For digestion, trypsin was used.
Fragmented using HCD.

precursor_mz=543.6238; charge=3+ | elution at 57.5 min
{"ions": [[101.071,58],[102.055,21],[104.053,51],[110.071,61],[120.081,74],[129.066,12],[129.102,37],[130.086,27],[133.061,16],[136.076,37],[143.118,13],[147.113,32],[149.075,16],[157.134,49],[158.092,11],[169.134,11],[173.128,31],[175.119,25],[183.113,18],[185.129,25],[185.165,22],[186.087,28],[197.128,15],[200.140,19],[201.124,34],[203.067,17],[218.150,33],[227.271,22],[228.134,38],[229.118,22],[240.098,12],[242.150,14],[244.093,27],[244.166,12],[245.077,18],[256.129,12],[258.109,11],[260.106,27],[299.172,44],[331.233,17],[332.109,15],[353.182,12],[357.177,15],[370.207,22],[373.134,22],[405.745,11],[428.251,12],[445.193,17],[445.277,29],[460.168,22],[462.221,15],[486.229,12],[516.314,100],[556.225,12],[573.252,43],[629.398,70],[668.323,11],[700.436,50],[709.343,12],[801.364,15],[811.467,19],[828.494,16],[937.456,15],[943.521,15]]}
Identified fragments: 147.113 -> y1, 218.150 -> y2, 331.233 -> y3, 445.277 -> y4, 516.314 -> y5, 629.398 -> y6, 700.436 -> y7, 828.494 -> y8, 943.521 -> y9, 201.124 -> b2, 445.193 -> b4, 573.252 -> b5, 801.364 -> b7, 129.102 -> y1-H2O, 130.086 -> y1-NH3, 200.140 -> y2-H2O, 428.251 -> y4-NH3, 811.467 -> y8-NH3, 183.113 -> b2-H2O, 556.225 -> b5-NH3, 668.323 -> b6-H2O, 173.128 -> a2, 299.172 -> internal IAN, 332.109 -> internal SDE, 357.177 -> internal QLD, 370.207 -> internal AIAN, 373.134 -> internal DEQ, 460.168 -> internal SDEQ, 101.071 -> immonium Q, 102.055 -> immonium E
Best hit: ISDEQLDQAIANIAK
Match probability: 0.99
Mods: none; Monoisotopic mass: 1627.8417 Da; Precursor mass error: +4.8 ppm; Cleavages seen: 12 of 14; Observed mass: 1627.850 Da